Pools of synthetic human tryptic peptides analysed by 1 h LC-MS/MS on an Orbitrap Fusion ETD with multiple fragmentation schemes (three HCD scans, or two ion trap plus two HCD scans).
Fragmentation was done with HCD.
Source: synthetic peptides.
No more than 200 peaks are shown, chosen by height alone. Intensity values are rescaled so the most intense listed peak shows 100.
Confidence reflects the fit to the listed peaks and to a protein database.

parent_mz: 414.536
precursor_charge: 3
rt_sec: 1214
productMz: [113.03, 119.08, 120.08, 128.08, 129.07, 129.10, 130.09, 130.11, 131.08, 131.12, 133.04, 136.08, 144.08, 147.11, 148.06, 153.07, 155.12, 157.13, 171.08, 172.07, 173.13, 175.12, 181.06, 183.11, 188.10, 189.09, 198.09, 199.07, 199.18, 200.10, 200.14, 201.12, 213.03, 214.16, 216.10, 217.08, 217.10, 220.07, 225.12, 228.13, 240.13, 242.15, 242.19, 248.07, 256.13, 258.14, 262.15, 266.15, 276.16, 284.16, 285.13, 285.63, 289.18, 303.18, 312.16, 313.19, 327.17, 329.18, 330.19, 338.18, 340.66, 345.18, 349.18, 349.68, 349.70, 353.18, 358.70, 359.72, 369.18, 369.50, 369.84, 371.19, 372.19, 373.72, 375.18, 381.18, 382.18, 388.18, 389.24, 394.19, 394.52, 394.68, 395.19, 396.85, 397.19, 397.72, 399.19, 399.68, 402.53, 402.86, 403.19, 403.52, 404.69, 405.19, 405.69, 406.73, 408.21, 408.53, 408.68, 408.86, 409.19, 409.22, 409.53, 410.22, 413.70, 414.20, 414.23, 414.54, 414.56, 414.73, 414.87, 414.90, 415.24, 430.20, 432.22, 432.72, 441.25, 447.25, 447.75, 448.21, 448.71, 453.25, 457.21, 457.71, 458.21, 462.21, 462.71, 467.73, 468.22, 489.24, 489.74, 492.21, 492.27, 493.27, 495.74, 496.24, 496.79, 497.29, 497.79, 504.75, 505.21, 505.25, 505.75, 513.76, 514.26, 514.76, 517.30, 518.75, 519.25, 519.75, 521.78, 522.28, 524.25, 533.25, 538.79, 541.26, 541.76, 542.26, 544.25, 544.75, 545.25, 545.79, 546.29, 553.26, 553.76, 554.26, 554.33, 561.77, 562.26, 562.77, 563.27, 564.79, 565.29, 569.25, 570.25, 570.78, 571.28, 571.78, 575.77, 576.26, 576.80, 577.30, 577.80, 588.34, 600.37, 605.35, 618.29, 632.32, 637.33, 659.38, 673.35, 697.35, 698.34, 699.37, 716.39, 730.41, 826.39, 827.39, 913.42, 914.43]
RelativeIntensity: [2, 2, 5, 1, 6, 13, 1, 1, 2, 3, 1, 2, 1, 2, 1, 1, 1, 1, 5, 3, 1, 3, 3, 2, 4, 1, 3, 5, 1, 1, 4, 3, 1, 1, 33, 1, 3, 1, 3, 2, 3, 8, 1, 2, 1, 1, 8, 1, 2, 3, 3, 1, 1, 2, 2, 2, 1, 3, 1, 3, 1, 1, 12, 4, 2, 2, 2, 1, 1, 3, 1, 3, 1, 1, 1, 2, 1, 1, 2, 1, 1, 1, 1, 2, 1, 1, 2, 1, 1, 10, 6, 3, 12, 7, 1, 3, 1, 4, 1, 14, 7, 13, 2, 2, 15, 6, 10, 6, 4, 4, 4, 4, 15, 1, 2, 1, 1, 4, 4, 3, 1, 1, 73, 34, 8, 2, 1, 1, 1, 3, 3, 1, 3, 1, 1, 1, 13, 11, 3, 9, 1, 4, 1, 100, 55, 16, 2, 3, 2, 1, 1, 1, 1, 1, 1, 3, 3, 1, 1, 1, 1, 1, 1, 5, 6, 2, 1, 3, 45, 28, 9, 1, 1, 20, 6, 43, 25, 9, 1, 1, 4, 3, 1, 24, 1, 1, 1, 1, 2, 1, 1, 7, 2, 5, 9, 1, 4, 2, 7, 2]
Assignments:
120.08	imm F
133.04	imm C(cam)
173.13	int(LS-CO)
175.12	y1
183.11	int(LS-H2O)
188.10	a2
189.09	int(SE-CO)
198.09	b2-H2O
199.07	b2-NH3
200.14	int(NL-CO)
201.12	int(LS)
216.10	b2
217.08	int(SE)
217.10	b2 iso1
228.13	int(NL)
240.13	int(EK-H2O)
258.14	int(EK)
262.15	y2
285.13	y4 2+
285.63	y4 2+ iso1
312.16	b3-NH3
327.17	int(SEK-H2O)
329.18	b3
340.66	y5-NH3 2+
345.18	int(SEK)
349.18	y5 2+
349.68	y5 2+ iso1
399.19	b4-NH3
404.69	y6-H2O 2+
405.19	y6-H2O 2+ iso1
405.69	y6-H2O 2+ iso2
408.53	parent-H2O 3+
408.68	b7-NH3 2+
408.86	parent-NH3 3+
409.19	parent-NH3 3+ iso1
409.22	y3
409.53	parent-NH3 3+ iso2
410.22	y3 iso1
414.54	parent 3+
414.87	parent 3+ iso1
448.21	y7-H2O 2+
448.71	y7-H2O 2+ iso1
457.21	y7 2+
457.71	y7 2+ iso1
458.21	y7 2+ iso2
504.75	y8-H2O 2+
505.21	int(SEKC(+57.02))
505.25	y8-H2O 2+ iso1
505.75	y8-H2O 2+ iso2
513.76	y8 2+
514.26	y8 2+ iso1
514.76	y8 2+ iso2
561.77	y9-H2O 2+
562.26	y9-NH3 2+
562.77	y9-NH3 2+ iso1
563.27	y9-NH3 2+ iso2
569.25	y4
570.25	y4 iso1
570.78	y9 2+
571.28	y9 2+ iso1
571.78	y9 2+ iso2
673.35	b6
697.35	y5
826.39	y6
827.39	y6 iso1
913.42	y7
914.43	y7 iso1
Possible identities:
1. TNLSEKC(+57.02)FSR, probability 99%
Modified residues: carbamidomethylation on C7; Formula: C51H84N16O18S; Monoisotopic mass: 1240.5870 Da; Share of listed intensity explained: 66%; Observed mass: 1240.586 Da; Order not fixed by the main ion series: none